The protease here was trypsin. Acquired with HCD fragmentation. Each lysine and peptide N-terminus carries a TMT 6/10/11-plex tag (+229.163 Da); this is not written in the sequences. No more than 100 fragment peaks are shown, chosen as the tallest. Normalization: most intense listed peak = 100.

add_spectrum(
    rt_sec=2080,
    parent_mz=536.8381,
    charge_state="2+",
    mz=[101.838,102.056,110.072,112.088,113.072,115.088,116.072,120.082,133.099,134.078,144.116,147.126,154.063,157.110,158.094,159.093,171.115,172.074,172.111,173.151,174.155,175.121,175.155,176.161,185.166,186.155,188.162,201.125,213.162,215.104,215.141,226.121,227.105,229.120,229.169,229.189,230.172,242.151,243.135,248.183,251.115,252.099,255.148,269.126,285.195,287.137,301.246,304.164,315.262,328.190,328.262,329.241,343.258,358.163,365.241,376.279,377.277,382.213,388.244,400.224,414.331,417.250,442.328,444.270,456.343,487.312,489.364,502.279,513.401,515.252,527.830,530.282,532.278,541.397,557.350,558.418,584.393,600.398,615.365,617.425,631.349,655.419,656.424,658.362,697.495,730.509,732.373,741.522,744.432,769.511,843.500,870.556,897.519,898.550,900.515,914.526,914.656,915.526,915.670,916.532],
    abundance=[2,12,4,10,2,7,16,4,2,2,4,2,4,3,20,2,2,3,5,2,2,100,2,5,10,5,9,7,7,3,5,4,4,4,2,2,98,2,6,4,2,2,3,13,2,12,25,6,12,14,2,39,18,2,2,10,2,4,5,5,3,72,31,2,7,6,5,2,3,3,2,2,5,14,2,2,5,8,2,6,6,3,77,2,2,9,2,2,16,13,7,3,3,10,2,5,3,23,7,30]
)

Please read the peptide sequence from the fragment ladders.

In neutral form, the 2+ precursor at m/z 536.8381 has a mass of 1071.662 Da.

The y series is read from the C-terminus and starts from water plus a proton (19.018):
y1 175.121: +156.103 = R
y2 304.164: +129.043 = E
y3 417.250: +113.086 = L/I
y4 532.278: +115.028 = D
y5 631.349: +99.071 = V
y6 744.432: +113.083 = L/I
MH+ exceeds the last y ion by 328.24, corresponding to V with the terminal +229.16

The b series is read from the N-terminus and starts from a proton (1.007):
b1 329.241: +328.234 = V with the terminal +229.16
b2 442.328: +113.087 = L/I
b3 541.397: +99.069 = V
b4 656.424: +115.027 = D
b5 769.511: +113.087 = L/I
b6 898.550: +129.039 = E
What is left from the last b ion to MH+ less water: 156.11 = R

The matched peptide reads VLVDLER and has a calculated mass of 1071.649 Da. The steps do not tell L from I, so the letters chosen there are not shown by the ladders.

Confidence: 99%
Annotated peaks:
- 175.121: y1
- 230.172: tag ion
- 656.424: b4
- 417.250: y3
- 329.241: b1
- 442.328: b2
- 301.246: a1
- 158.094: y1-NH3
- 744.432: y6
- 328.190: internal LVD
- 541.397: b3
- 769.511: b5
- 287.137: y2-NH3
- 102.056: imm E
- 898.550: b6
- 112.088: imm R-NH3
- 185.166: internal LV-CO
- 201.125: internal DL-CO
- 213.162: internal LV
- 631.349: y5
- 243.135: internal LE
- 304.164: y2
- 215.141: internal LE-CO
- 532.278: y4
- 400.224: y3-NH3
- 229.120: internal DL
- 414.331: a2
- 515.252: y4-NH3
- 215.104: internal VD
- 870.556: a6
- 513.401: a3
- 157.110: y1-H2O
- 358.163: internal DLE
- 527.830: prec-H2O++